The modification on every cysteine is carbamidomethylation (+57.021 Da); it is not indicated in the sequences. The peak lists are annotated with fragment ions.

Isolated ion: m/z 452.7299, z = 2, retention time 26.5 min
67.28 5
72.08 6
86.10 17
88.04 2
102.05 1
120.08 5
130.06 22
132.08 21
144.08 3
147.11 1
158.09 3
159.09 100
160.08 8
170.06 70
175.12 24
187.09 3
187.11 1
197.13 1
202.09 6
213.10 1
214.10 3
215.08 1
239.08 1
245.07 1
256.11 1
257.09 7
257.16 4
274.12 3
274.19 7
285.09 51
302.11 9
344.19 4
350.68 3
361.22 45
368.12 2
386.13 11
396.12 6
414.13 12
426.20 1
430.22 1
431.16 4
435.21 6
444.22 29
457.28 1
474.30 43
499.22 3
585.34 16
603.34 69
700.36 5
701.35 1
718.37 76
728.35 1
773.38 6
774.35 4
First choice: no reliable match

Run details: Experimental condition: material: salivary glands (mature females); extract: soluble protein, trypsin digest. Digestion: trypsin. The mass spectrometer was Q Exactive Plus.